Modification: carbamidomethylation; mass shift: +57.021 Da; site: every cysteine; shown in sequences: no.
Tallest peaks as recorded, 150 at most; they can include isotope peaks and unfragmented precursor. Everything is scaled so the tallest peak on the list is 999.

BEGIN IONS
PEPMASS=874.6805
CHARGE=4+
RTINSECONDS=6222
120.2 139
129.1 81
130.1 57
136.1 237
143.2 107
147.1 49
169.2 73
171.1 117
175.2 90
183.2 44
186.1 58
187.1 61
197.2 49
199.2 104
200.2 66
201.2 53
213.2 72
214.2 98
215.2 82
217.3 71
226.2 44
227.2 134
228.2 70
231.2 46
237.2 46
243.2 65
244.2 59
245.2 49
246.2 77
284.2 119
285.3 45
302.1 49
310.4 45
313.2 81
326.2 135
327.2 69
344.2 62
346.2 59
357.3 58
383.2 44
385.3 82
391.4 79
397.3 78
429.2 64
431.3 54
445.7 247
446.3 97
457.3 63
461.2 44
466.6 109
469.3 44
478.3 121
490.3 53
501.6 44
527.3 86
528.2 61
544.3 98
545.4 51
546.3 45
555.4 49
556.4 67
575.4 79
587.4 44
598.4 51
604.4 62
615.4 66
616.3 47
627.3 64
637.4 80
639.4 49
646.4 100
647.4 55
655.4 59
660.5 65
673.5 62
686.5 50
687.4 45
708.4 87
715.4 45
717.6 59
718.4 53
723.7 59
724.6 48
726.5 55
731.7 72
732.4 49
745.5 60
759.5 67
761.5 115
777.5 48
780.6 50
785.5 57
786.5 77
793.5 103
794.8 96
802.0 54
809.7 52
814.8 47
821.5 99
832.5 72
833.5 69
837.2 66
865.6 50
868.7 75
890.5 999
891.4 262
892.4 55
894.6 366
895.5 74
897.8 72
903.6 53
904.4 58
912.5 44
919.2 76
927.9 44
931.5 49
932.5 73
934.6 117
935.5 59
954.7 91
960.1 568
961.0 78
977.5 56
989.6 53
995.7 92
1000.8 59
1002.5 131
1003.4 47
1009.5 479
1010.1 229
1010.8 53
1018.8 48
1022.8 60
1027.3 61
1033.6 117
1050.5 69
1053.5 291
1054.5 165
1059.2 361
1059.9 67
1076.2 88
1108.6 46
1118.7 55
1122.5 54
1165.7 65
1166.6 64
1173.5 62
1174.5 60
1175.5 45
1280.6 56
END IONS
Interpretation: GQDDAIM[Oxidation]EQHHIAPIDMVVVNLYPFAETVAR
Assignment confidence: high
Runners-up: GQDDAIMEQHHIAPIDM[Oxidation]VVVNLYPFAETVAR (very low)
The doubt is over which residue is modified.
Theoretical neutral mass: 3494.6963 Da | Error: -1.0 ppm | Intensity explained: 37% | Cleavages seen: 14 of 30 | Neutral mass: 3494.693 Da | Residues whose order the peaks leave open: G1-Q2, D3-D16, N21-L22, T28-V29
Peak assignments for the first candidate:
imm. F	120.2
imm. Y	136.1
y1	175.2
b2	186.1
y2	246.2
b3-NH3	284.2
y8++	445.7
y4	446.3
y9++	527.3
y5	575.4
y6	646.4
y6 iso1	647.4
y7	793.5
y8	890.5
y8 iso1	891.4
b16++	894.6
b17++	960.1
b18++	1009.5
y9	1053.5
y9 iso1	1054.5
b19++	1059.2
y11	1280.6

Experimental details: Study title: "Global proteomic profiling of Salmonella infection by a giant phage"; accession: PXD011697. Sample conditions: organism: Salmonella enterica serovar Typhimurium; material: cells; medium: M9CA medium with glucose. Protein digestion was performed with trypsin. Mass spectrometer: Orbitrap Fusion Lumos. Expect fragment mass errors of up to 0.5 m/z.